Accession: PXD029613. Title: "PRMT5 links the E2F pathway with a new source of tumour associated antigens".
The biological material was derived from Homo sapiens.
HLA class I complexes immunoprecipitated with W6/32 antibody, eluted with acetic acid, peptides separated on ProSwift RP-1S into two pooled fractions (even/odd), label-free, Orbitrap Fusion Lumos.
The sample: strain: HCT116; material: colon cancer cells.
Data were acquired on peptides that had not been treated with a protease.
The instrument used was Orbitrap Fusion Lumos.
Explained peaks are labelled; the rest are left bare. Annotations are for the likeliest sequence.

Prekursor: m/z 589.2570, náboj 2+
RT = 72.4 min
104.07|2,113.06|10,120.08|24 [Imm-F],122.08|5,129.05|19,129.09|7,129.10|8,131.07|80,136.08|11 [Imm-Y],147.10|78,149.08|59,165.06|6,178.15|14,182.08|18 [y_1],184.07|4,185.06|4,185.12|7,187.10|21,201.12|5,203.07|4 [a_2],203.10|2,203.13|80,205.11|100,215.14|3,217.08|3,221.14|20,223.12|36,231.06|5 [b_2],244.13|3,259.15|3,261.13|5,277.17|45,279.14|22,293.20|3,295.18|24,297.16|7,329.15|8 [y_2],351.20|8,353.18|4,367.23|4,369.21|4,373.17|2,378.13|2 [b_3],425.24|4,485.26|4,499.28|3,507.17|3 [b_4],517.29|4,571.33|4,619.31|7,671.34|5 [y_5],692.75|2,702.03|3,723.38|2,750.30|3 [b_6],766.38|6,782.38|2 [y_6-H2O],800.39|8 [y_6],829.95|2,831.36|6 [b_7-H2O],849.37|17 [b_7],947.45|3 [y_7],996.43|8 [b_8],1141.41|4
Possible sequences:
- DDFEDKVFY | 0.90
Theoretical neutral mass: 1176.4975 Da
Error: +1.6 ppm
Matched intensity: 14%
Cleavages seen: 6 of 8
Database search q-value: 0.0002
Stretches of unproven order: D5-K6